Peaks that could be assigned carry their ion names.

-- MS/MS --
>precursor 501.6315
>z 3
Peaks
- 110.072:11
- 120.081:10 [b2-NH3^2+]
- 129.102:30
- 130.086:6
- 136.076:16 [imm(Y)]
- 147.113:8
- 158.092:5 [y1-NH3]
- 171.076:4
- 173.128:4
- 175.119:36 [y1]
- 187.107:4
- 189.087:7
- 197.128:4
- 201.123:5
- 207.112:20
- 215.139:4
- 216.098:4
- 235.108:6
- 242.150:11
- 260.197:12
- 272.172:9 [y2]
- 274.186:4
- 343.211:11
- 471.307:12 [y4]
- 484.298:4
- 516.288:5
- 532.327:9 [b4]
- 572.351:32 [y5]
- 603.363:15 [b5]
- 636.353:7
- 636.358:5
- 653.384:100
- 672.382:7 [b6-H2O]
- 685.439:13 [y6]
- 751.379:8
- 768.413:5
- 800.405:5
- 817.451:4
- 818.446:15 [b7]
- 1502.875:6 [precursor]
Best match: RVIYASQLTAKPR
How sure: near certain
Could also be: none
Chemical formula: C67H115N21O18; Precursor mass error: -0.1 ppm; Matched intensity: 38%; Cleavages seen: 7 of 12; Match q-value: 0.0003; Observed mass: 1501.873 Da; Residues whose order the peaks leave open: R1-Y4, S6-Q7, A10-K11

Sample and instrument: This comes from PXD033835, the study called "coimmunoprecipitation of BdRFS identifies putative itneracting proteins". The biological material was derived from Brachypodium distachyon. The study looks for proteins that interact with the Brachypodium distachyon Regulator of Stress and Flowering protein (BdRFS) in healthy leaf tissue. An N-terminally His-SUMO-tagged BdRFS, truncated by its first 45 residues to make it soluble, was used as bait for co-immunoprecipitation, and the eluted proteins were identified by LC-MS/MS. Co-IP eluates run briefly on 12.5% SDS-PAGE, excised as single band, reduced, alkylated, in-gel trypsin digested; nanoLC on C18 PepMap 25 cm, 30 min gradient; Q Exactive HF-X top-15 DDA with HCD. The sample: material: leaf; health: healthy; extract: co-immunoprecipitation eluate, in-gel trypsin digest. The protein sample was treated with trypsin for digestion. The peak lists were processed by MaxQuant, which moves fragments of known charge to their 1+ m/z.